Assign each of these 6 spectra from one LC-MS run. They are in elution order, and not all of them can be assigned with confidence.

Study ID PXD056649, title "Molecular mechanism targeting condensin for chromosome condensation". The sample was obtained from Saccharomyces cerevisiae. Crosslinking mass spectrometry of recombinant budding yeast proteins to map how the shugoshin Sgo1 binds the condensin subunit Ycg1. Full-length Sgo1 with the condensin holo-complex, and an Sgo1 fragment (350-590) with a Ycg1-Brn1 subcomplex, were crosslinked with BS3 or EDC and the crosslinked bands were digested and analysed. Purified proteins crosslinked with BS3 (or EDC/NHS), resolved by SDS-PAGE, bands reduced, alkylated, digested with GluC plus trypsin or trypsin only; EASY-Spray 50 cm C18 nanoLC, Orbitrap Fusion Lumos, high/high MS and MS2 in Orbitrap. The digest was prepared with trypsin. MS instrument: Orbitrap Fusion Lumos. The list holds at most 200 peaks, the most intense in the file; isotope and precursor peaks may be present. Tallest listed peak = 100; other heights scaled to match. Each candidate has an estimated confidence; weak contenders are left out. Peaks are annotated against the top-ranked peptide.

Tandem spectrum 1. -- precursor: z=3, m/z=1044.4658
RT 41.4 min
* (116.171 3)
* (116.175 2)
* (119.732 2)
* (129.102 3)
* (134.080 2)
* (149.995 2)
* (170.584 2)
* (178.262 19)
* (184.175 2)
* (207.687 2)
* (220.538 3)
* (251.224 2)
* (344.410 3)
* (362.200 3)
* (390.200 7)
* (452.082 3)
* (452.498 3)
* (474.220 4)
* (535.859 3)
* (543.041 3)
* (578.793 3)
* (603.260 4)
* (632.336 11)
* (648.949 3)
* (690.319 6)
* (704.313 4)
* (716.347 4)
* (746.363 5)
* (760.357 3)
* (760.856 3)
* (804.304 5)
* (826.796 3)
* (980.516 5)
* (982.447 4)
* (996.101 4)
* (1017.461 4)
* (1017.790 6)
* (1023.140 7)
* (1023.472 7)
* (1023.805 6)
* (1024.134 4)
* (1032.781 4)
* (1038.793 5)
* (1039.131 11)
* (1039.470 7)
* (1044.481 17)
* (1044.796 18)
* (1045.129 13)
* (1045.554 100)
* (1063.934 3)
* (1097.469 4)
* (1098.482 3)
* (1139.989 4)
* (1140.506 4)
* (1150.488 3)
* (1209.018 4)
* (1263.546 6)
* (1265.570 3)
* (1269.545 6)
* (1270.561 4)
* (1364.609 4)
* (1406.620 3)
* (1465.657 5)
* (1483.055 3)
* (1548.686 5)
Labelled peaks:
y3: 390.200
y5: 632.336
y11: 1263.546
y12: 1364.609
y13: 1465.657
y20(2+): 1139.989
b4: 474.220
b5: 603.260
b6: 716.347
b8: 982.447
b9: 1097.469
b11: 1269.545
b12: 1406.620
b13(2+): 760.357
y1-H2O: 129.102
y14-CH4SO: 1548.686
b20-H2O(2+): 1140.506
prec-CH4SO(3+): 1023.140
prec-NH3(3+): 1038.793
b13(2+)+i: 760.856
prec-CH4SO(3+)+i: 1023.472
prec-CH4SO(3+)+2i: 1023.805
prec-CH4SO(3+)+3i: 1024.134
prec-NH3(3+)+i: 1039.131
prec-NH3(3+)+2i: 1039.470
b9+i: 1098.482
Potential peptides: {"KTEDEIHEDTAHLM[+15.9949]TTSNNNSN[+0.9840]NKNEK": "70%", "KTEDEIHEDTAHLM[+15.9949]TTSN[+0.9840]NNSNNKNEK": "5%", "KTEDEIHEDTAHLM[+15.9949]TTSNN[+0.9840]NSNNKNEK": "5%", "KTEDEIHEDTAHLM[+15.9949]TTSNNN[+0.9840]SNNKNEK": "5%"}
Taxon: Saccharomyces cerevisiae

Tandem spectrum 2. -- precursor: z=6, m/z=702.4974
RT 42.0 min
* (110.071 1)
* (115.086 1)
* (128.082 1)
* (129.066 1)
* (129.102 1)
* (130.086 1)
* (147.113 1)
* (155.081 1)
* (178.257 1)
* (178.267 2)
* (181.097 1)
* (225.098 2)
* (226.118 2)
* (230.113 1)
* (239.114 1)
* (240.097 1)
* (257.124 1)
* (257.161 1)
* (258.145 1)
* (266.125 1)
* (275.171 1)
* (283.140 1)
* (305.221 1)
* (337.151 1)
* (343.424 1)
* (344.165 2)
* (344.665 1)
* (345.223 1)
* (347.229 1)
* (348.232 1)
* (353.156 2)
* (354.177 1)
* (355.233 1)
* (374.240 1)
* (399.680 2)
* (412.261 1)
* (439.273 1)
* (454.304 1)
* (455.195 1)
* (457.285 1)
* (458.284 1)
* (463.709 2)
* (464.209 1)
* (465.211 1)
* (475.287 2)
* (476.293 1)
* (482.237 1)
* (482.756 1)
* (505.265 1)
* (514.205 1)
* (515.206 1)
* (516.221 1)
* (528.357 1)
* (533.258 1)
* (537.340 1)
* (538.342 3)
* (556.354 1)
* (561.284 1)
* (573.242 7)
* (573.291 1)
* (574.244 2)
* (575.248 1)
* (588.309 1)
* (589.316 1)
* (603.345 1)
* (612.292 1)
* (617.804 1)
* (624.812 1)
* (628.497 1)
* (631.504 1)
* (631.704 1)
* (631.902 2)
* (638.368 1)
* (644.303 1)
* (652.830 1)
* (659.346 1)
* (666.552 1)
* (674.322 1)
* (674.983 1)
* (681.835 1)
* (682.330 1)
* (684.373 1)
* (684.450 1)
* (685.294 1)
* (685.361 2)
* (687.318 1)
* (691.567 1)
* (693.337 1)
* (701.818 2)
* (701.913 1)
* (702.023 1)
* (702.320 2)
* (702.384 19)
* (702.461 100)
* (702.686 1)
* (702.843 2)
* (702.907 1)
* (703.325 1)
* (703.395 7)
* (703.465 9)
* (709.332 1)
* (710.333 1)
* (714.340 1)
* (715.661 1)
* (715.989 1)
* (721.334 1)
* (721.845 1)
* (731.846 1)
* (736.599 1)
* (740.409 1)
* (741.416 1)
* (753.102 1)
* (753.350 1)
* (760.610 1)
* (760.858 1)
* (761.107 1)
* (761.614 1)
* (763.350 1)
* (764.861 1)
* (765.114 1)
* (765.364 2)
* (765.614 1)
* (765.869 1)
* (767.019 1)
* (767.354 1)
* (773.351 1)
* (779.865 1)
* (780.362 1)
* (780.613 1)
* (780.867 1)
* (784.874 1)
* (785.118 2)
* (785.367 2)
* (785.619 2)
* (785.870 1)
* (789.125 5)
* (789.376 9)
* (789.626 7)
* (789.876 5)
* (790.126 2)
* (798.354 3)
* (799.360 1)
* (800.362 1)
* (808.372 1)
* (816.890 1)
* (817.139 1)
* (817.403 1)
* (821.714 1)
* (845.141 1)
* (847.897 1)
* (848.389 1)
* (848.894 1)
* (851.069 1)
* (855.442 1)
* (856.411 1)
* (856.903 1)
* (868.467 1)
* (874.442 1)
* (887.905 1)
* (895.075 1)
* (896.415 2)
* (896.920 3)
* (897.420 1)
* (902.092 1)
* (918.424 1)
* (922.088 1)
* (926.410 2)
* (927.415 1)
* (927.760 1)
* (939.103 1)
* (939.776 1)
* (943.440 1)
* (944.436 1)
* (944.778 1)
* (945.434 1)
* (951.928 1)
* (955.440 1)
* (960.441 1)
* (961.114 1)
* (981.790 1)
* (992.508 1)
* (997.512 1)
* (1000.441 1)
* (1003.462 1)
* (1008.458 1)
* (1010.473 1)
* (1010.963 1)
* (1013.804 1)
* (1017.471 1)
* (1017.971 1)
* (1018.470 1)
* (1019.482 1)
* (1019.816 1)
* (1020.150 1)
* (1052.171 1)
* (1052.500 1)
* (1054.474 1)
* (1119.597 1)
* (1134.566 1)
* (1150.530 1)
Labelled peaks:
y1: 147.113
y2: 275.171
y3: 374.240
y4: 475.287
y5: 603.345
y6: 740.409
y7: 868.467
y8: 997.512
y9: 1134.566
y10(2+): 624.812
y11(2+): 693.337
y12(2+): 721.845
y14(2+): 847.897
y15(2+): 896.415
y16(2+): 960.441
y17(2+): 1017.471
y18(3+): 721.334
y19(3+): 767.019
y25(3+): 1019.482
b2: 225.098
b3: 353.156
b4: 516.221
b5: 573.242
b7: 798.354
b7(2+): 399.680
b8: 926.410
b8(2+): 463.709
b9: 1054.474
b19(3+): 763.350
y1-H2O: 129.102
y1-NH3: 130.086
y2-H2O: 257.161
y2-NH3: 258.145
y15-NH3(2+): 887.905
y16-NH3(2+): 951.928
y17-H2O(2+): 1008.458
b8-NH3(2+): 455.195
internal GPQ: 283.140
internal PQQ: 354.177
internal PQQQ: 482.237
immonium H: 110.071
b8(2+)+i: 464.209
b5+i: 574.244
b5+2i: 575.248
y6+i: 741.416
y19(3+)+i: 767.354
b7+i: 799.360
b7+2i: 800.362
y15(2+)+i: 896.920
y15(2+)+2i: 897.420
b8+i: 927.415
y17(2+)+i: 1017.971
y17(2+)+2i: 1018.470
y25(3+)+i: 1019.816
y25(3+)+2i: 1020.150
Potential peptides: {"SHQYGPQQQPPQQLQYHQNQPHDGHNHEQHQTVQK at M+3": "95%"}
Modifications: none; Taxon: Saccharomyces cerevisiae

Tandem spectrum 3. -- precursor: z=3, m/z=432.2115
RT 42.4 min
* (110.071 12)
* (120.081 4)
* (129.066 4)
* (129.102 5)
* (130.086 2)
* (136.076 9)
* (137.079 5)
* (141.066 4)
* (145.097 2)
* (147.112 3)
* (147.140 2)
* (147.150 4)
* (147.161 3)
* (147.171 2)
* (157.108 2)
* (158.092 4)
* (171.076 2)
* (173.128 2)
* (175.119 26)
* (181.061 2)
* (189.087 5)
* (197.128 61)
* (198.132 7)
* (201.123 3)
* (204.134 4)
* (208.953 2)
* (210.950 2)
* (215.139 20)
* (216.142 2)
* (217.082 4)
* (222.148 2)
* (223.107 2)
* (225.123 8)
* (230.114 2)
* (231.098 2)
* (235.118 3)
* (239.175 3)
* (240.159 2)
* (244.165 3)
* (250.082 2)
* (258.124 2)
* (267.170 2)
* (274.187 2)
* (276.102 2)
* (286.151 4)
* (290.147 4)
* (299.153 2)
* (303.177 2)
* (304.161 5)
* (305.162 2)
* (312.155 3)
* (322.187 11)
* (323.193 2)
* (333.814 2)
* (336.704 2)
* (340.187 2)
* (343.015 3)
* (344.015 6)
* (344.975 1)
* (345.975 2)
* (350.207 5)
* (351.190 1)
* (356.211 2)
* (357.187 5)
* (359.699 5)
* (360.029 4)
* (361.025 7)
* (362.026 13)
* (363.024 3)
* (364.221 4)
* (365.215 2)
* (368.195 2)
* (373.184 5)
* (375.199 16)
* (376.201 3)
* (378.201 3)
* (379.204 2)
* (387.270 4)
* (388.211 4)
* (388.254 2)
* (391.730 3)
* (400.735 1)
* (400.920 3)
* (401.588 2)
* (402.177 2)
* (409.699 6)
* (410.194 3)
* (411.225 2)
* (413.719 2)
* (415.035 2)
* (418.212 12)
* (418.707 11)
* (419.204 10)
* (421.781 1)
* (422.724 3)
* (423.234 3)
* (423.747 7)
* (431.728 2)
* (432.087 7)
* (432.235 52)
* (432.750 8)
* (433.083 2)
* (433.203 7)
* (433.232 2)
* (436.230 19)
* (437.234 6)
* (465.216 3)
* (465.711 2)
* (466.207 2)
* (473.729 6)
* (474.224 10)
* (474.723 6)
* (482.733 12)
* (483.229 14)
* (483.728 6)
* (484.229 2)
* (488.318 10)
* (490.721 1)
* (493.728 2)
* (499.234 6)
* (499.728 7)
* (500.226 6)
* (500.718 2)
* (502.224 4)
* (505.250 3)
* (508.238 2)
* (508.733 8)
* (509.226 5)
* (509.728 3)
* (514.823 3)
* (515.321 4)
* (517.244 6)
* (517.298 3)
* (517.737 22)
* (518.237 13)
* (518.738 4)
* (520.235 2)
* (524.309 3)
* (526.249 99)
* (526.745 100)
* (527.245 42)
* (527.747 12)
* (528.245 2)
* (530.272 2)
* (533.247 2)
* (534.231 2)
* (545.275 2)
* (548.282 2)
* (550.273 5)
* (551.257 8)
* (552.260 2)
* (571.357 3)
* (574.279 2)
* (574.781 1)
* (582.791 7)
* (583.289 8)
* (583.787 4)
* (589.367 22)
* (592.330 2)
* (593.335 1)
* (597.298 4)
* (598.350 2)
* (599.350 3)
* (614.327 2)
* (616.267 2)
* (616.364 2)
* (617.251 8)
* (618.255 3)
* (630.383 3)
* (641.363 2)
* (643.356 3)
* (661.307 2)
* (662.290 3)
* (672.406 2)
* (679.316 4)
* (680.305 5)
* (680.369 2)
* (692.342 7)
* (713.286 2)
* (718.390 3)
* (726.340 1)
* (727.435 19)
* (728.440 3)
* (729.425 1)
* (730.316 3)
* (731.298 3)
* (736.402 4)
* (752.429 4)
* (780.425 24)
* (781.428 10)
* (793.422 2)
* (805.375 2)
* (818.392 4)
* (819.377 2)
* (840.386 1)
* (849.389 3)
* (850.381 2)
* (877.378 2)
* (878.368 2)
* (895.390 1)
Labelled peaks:
y1: 175.119
y2: 322.187
y3: 436.230
y4: 550.273
y5: 679.316
y6(2+): 418.212
y7(2+): 482.733
y8(2+): 526.249
y9(2+): 582.791
y1-H2O: 157.108
y1-NH3: 158.092
y4-NH3: 533.247
y5-H2O: 661.307
y5-NH3: 662.290
y6-NH3: 818.392
y6-NH3(2+): 409.699
y7-H2O(2+): 473.729
y7-NH3(2+): 474.224
y8-H2O(2+): 517.244
y8-NH3(2+): 517.737
y9-NH3(2+): 574.279
b2-H2O: 225.123
b3-H2O: 312.155
b5-H2O: 597.298
b5-H2O(2+): 299.153
b6-H2O: 726.340
b7-H2O: 840.386
b9-H2O(2+): 551.257
a2: 215.139
internal SER: 373.184
internal SERE: 502.224
immonium F: 120.081
a2+i: 216.142
y2+i: 323.193
y3+i: 437.234
y7-NH3(2+)+i: 474.723
y8-NH3(2+)+i: 518.237
y8-NH3(2+)+2i: 518.738
y9-NH3(2+)+i: 574.781
y9(2+)+i: 583.289
y9(2+)+2i: 583.787
Potential peptides: {"ELSERENNFR at M+1": "99%"}
Modifications: none; Taxon: Saccharomyces cerevisiae

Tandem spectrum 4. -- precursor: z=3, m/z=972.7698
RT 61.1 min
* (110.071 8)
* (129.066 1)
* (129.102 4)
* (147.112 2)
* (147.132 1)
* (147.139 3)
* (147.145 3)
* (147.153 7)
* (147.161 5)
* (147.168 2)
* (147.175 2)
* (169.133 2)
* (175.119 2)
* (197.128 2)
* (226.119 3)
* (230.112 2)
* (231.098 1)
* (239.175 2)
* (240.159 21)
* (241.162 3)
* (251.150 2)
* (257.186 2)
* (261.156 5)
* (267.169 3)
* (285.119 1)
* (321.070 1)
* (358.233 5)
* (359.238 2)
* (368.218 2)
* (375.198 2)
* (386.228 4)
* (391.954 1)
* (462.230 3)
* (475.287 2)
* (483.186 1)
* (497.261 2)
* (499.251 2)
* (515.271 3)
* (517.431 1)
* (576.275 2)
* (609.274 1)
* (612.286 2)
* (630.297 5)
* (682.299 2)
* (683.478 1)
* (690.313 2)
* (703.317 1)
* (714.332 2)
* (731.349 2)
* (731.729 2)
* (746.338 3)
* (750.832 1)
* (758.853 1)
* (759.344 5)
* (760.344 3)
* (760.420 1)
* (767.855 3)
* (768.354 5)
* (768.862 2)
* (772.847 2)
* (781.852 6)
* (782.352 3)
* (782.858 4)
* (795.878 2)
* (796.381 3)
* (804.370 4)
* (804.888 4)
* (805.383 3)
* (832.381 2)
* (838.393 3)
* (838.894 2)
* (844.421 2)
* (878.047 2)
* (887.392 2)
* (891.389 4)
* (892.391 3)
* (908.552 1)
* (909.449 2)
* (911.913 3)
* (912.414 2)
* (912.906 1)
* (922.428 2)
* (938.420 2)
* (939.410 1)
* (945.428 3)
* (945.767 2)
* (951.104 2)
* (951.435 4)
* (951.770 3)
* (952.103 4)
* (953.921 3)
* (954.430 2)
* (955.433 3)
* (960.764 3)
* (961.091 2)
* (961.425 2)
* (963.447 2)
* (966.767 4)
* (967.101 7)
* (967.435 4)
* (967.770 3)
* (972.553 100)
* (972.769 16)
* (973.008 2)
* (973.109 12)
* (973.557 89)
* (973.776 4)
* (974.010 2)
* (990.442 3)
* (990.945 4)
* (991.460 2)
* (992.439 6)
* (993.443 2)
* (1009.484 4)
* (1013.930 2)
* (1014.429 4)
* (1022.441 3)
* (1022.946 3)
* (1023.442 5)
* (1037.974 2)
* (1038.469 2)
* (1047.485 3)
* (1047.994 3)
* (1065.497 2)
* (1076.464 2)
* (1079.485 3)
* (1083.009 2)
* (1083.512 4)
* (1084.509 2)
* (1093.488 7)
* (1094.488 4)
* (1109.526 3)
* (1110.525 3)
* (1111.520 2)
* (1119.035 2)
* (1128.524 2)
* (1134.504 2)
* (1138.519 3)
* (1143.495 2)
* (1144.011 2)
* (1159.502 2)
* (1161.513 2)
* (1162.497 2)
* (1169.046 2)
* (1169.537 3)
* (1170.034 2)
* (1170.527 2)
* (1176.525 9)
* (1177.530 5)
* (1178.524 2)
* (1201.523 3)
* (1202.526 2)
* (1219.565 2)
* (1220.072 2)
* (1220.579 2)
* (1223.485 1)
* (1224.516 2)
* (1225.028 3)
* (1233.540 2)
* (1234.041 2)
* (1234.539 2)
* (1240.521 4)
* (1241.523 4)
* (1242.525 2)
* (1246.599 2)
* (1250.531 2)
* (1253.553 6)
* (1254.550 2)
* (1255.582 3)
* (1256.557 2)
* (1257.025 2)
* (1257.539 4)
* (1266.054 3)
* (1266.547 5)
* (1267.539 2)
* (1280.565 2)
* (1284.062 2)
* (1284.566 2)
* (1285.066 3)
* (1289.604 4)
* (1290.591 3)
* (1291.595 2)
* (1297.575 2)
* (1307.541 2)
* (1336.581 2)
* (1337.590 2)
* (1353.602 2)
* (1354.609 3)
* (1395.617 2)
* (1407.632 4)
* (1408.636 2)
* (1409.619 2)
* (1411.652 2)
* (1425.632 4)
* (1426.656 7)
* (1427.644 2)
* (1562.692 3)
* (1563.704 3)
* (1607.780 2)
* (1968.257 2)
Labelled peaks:
y1: 147.112
y2: 261.156
y3: 375.198
y4: 462.230
y5: 576.275
y6: 690.313
y8: 891.389
y9: 992.439
y22(2+): 1250.531
y1-H2O: 129.102
b9-NH3: 1022.441
b17-NH3(2+): 953.921
b21-H2O(2+): 1161.513
immonium H: 110.071
y8+i: 892.391
b17-NH3(2+)+i: 954.430
y9+i: 993.443
b9-NH3+i: 1023.442
Potential peptides: {"GEKTEDEIHEDTAHLM[+15.9949]ATSNNNSNNK at M+1": "90%"}
Modifications: oxidation on M16; Taxon: Saccharomyces cerevisiae

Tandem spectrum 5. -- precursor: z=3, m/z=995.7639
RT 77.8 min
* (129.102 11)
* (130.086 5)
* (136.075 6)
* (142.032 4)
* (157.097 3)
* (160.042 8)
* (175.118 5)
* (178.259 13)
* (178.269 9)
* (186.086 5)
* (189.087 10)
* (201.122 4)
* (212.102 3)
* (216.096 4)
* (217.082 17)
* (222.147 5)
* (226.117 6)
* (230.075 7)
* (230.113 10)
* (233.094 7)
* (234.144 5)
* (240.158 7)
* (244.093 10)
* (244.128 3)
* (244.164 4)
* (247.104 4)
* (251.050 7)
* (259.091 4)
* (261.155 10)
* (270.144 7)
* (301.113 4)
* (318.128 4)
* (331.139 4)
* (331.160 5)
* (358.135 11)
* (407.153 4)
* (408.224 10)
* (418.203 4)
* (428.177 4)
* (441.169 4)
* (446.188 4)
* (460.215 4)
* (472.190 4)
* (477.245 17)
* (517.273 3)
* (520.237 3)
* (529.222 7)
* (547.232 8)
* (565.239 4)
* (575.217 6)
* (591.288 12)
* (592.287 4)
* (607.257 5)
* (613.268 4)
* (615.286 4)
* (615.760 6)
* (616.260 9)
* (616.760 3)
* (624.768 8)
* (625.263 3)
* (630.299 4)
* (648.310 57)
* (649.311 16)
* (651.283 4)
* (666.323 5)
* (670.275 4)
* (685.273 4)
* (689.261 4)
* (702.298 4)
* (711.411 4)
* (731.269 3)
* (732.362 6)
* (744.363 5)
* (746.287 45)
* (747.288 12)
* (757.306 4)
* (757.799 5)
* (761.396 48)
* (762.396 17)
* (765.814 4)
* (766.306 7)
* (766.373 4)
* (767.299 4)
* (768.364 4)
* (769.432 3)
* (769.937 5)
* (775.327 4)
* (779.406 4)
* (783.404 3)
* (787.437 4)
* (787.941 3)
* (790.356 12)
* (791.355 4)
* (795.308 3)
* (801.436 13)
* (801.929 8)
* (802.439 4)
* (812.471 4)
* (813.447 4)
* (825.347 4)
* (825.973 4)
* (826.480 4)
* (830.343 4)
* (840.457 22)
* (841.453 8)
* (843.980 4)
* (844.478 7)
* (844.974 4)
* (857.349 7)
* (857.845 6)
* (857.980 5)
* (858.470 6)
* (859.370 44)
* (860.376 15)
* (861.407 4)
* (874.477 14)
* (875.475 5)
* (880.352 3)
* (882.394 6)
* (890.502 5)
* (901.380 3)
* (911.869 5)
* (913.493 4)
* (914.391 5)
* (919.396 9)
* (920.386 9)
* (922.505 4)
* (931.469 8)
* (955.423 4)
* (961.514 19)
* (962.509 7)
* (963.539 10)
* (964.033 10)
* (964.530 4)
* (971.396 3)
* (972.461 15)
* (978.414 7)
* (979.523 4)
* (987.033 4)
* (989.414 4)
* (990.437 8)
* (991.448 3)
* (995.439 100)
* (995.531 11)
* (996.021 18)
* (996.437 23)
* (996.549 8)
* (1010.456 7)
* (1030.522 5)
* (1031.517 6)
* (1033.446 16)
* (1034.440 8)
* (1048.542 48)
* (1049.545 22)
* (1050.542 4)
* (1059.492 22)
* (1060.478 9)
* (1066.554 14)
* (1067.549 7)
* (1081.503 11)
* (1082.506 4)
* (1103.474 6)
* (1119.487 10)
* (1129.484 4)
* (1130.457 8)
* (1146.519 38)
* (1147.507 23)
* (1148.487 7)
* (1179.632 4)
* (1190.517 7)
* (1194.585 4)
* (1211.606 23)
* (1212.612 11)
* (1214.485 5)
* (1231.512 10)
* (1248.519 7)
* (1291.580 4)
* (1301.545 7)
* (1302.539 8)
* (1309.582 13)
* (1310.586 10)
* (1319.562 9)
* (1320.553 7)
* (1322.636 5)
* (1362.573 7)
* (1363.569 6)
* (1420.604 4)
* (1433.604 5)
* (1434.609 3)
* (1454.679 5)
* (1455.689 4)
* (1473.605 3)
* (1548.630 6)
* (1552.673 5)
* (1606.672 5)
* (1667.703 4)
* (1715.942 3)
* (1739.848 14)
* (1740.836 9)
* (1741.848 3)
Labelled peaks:
y2: 261.155
y3: 408.224
y4: 575.217
y5: 689.261
y6: 746.287
y7: 859.370
y8: 972.461
y9: 1059.492
y10: 1146.519
y11: 1309.582
y13: 1552.673
b2: 217.082
b3: 318.128
b4: 446.188
b5: 547.232
b7: 790.356
b8: 919.396
b9: 1033.446
b10: 1147.507
b11: 1248.519
b11(2+): 624.768
b12: 1319.562
b13: 1433.604
b14: 1548.630
b16(2+): 920.386
y1-H2O: 129.102
y1-NH3: 130.086
y2-NH3: 244.128
y4-H3PO4: 477.245
y5-H3PO4: 591.288
y6-H3PO4: 648.310
y7-H3PO4: 761.396
y8-H3PO4: 874.477
y8-NH3: 955.423
y9-H3PO4: 961.514
y10-H3PO4: 1048.542
y11-H3PO4: 1211.606
y11-H2O: 1291.580
y12-NH3: 1420.604
y13-H3PO4: 1454.679
y14-NH3(2+): 825.347
b4-H2O: 428.177
b5-H2O: 529.222
b8-H2O: 901.380
b10-H2O: 1129.484
b10-NH3: 1130.457
b10-H2O(2+): 565.239
b11-NH3: 1231.512
b11-H2O(2+): 615.760
b11-NH3(2+): 616.260
b12-H2O: 1301.545
b12-NH3: 1302.539
b12-H2O(2+): 651.283
b14-H2O(2+): 765.814
b14-NH3(2+): 766.306
b15-NH3(2+): 830.343
b16-NH3(2+): 911.869
a2: 189.087
a10: 1119.487
internal AN: 186.086
internal SI: 201.122
internal TQ-H2O: 212.102
internal NT: 216.096
internal ND: 230.075
internal TQ: 230.113
internal EN: 244.093
internal AND: 301.113
internal TQT: 331.160
internal ENN: 358.135
internal DQY: 407.153
immonium Y: 136.075
y5-H3PO4+i: 592.287
b11-NH3(2+)+i: 616.760
y6-H3PO4+i: 649.311
y6+i: 747.288
y7-H3PO4+i: 762.396
b7+i: 791.355
y7+i: 860.376
y8-H3PO4+i: 875.475
b9+i: 1034.440
y10-H3PO4+i: 1049.545
y10-H3PO4+2i: 1050.542
y11-H3PO4+i: 1212.612
y11+i: 1310.586
b12+i: 1320.553
b13+i: 1434.609
y13-H3PO4+i: 1455.689
Potential peptides: {"SETQTKDENNTANDQYSSILGNS[+79.9663]FNK": "99%"}
Modifications: phosphorylation on S23; Taxon: Saccharomyces cerevisiae

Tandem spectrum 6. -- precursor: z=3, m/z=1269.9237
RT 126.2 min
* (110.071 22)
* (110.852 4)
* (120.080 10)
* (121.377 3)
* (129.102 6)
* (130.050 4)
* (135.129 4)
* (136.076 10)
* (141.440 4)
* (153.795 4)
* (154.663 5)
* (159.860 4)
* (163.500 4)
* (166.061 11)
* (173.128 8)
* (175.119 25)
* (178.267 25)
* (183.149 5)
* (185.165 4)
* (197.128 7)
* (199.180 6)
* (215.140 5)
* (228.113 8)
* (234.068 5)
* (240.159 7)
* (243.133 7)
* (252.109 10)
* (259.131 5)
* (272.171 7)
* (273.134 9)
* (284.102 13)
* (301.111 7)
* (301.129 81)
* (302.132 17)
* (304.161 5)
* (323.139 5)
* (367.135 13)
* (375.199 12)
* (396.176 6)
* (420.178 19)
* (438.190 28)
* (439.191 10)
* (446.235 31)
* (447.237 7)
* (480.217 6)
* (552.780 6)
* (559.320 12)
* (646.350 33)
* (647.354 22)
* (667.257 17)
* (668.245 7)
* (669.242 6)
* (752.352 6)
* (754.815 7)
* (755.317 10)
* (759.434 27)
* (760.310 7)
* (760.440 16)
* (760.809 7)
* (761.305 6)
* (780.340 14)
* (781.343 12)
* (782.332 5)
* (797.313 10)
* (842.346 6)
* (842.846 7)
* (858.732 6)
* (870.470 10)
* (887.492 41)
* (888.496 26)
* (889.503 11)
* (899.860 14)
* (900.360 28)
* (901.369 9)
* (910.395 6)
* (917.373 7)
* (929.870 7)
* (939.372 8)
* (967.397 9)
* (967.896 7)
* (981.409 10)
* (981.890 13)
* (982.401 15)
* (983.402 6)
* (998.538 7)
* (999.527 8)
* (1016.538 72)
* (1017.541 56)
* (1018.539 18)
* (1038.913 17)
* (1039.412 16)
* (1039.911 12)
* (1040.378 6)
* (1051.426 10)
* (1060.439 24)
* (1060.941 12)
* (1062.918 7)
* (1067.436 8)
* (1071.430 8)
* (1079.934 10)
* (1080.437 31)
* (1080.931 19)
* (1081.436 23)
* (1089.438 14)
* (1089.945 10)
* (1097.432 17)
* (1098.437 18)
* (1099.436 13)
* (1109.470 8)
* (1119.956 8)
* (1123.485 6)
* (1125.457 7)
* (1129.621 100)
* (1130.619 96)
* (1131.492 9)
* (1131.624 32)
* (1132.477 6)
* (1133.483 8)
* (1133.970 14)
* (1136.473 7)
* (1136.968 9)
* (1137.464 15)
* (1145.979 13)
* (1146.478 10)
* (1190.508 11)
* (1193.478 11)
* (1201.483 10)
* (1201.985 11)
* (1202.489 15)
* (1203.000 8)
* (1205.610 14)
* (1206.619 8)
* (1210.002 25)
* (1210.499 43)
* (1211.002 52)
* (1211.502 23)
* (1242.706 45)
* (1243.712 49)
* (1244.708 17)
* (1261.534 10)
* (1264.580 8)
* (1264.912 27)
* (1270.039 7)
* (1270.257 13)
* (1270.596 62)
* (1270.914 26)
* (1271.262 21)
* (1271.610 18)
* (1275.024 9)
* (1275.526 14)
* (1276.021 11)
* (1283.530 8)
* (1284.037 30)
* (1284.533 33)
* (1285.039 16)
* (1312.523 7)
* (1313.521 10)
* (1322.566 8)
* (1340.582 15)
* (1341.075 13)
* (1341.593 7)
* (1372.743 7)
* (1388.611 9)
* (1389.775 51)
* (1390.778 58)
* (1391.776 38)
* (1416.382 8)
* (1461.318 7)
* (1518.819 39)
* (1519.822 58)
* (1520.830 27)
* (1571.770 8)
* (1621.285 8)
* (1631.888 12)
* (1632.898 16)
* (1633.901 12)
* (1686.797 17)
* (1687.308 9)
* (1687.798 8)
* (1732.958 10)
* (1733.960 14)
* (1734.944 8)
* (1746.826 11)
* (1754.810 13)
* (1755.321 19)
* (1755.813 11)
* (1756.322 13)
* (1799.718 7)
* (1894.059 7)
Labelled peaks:
y1: 175.119
y2: 304.161
y3: 375.199
y4: 446.235
y5: 559.320
y6: 646.350
y7: 759.434
y8: 887.492
y9: 1016.538
y10: 1129.621
y11: 1242.706
y12: 1389.775
y13: 1518.819
y14: 1631.888
y15: 1732.958
b2: 301.129
b3: 438.190
b5: 667.257
b6: 780.340
b9: 1097.432
b11: 1312.523
b14(2+): 842.346
b15(2+): 899.860
b20(2+): 1210.002
b21(2+): 1283.530
y8-NH3: 870.470
y9-H2O: 998.538
y12-NH3: 1372.743
b3-H2O: 420.178
b18-H2O(2+): 1079.934
b18-NH3(2+): 1080.437
b19-H2O(2+): 1136.473
b20-NH3(2+): 1201.483
b21-NH3(2+): 1275.024
a2: 273.134
a6: 752.352
internal TL-H2O: 197.128
internal TL: 215.140
internal LE: 243.133
internal HN: 252.109
internal HND: 367.135
internal HNDI: 480.217
immonium H: 110.071
immonium F: 120.080
immonium Y: 136.076
b2+i: 302.132
b3+i: 439.191
y4+i: 447.237
y6+i: 647.354
y7+i: 760.440
b6+i: 781.343
b14(2+)+i: 842.846
y8+i: 888.496
y8+2i: 889.503
b15(2+)+i: 900.360
y9+i: 1017.541
y9+2i: 1018.539
b18-NH3(2+)+i: 1080.931
b18-NH3(2+)+2i: 1081.436
b9+i: 1098.437
b9+2i: 1099.436
y10+i: 1130.619
y10+2i: 1131.624
b19-H2O(2+)+i: 1136.968
b19-H2O(2+)+2i: 1137.464
b20-NH3(2+)+i: 1201.985
b20-NH3(2+)+2i: 1202.489
b20-NH3(2+)+3i: 1203.000
b20(2+)+i: 1210.499
b20(2+)+2i: 1211.002
b20(2+)+3i: 1211.502
y11+i: 1243.712
y11+2i: 1244.708
b21-NH3(2+)+i: 1275.526
b21-NH3(2+)+2i: 1276.021
b11+i: 1313.521
y12+i: 1390.778
y12+2i: 1391.776
y13+i: 1519.822
y13+2i: 1520.830
y14+i: 1632.898
y14+2i: 1633.901
y15+i: 1733.960
Potential peptides: {"YHHNDISN[+0.9840]DSQSHFDYNTLEFIIEQLSIAAER": "80%", "YHHNDISNDSQ[+0.9840]SHFDYNTLEFIIEQLSIAAER": "10%", "none of these": "10%"}
Taxon: Saccharomyces cerevisiae